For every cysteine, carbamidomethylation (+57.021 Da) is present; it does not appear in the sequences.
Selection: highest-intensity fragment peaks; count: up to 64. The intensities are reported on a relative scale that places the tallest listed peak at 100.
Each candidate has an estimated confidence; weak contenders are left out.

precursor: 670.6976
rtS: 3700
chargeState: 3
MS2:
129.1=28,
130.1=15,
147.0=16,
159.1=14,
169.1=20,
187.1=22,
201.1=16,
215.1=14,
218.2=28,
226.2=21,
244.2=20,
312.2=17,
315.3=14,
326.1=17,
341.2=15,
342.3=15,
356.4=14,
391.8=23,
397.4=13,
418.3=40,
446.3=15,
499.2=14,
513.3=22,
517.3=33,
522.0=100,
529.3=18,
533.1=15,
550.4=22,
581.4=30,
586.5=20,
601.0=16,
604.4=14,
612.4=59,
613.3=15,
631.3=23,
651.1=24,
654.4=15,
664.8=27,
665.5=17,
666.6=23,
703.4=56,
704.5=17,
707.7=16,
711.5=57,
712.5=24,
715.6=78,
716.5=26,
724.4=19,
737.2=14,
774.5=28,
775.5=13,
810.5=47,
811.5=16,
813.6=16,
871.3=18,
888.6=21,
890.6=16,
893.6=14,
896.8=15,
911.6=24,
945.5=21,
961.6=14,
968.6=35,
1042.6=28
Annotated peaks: 147.0 [y1 +K], 218.2 [y2 +A], 418.3 [y4 +AE], 517.3 [y5 +V], 703.4 [y6 +W], 774.5 [y7 +A], 945.5 [y9 +GN], 1042.6 [y10 +P], 522.0 [y10(2+)], 550.4 [y11(2+) +G], 601.0 [y12(2+) +T], 612.4 [b5], 711.5 [b6 +V], 356.4 [b6(2+)], 810.5 [b7 +V], 911.6 [b8 +T], 968.6 [b9 +G], 654.4 [b13(2+)], 201.1 [y2-NH3], 664.8 [prec-H2O(3+)], 159.1 [Imm-W], 613.3 [b5+i], 704.5 [y6+i], 712.5 [b6+i], 775.5 [y7+i], 811.5 [b7+i]
Putative peptide: IQRVDVVTGPGNAWVAEAK
P(correct): 99%
Other candidates: none
Elemental formula: C89H144N26O27
Calculated mass: 2009.0694 Da
Share of listed intensity explained: 51%
Bond coverage: 12 of 18

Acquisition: The study covers Rhizobium sp. Leaf68 and Sphingomonas sp. Leaf257. The peptides result from digestion with trypsin. Note that the data were acquired on Orbitrap Fusion with HCD fragmentation. Low-resolution MS/MS; allow 0.5 m/z on fragment masses.